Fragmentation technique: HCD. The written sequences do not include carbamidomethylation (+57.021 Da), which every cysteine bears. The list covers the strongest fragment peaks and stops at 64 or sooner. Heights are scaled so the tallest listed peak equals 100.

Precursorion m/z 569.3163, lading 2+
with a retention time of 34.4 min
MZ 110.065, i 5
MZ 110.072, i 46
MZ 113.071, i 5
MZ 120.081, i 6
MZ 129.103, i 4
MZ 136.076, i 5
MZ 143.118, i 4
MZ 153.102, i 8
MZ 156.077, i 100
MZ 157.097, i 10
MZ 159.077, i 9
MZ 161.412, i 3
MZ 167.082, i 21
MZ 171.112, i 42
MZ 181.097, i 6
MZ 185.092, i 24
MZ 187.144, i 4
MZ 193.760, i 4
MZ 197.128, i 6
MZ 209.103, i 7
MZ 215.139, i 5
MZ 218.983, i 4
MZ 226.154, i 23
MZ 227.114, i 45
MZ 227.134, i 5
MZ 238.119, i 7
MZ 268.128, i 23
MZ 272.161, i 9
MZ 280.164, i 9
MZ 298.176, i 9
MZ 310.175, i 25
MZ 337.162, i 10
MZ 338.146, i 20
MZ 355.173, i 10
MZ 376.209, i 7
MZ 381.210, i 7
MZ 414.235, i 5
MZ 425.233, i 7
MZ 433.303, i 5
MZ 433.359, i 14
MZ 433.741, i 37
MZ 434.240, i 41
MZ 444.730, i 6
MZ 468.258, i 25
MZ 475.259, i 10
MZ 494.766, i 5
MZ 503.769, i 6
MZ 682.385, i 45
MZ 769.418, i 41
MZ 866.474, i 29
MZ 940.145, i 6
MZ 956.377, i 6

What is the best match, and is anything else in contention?
LGTPSLTLQAH (99%)

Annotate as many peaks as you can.
156.077 -> y(1), 110.072 -> immonium H, 227.114 -> y(2), 682.385 -> y(6), 171.112 -> b(2), 769.418 -> y(7), 433.741 -> y(8)^2, 866.474 -> y(8), 468.258 -> y(4), 185.092 -> PS internal, 167.082 -> PS-H2O internal, 338.146 -> y(3)-NH3, 157.097 -> PS-CO internal, 337.162 -> y(3)-H2O, 475.259 -> y(9)-H2O^2, 355.173 -> y(3), 159.077 -> GT internal, 280.164 -> PSL-H2O internal, 298.176 -> PSL internal, 272.161 -> b(3), 153.102 -> b(2)-H2O, 209.103 -> y(2)-H2O, 376.209 -> y(7)-H2O^2, 503.769 -> y(10)-H2O^2, 197.128 -> LT-H2O internal, 414.235 -> TLQA internal, 215.139 -> LT internal, 187.144 -> LT-CO internal, 143.118 -> a(2)

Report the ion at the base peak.
m/z 156.077: y(1), the last residue (H), charge 1+.

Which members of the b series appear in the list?
b2 and b3.

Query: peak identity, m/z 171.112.
m/z 171.112 is labelled b(2), which refers to the first 2 residues (LG), charge 1+.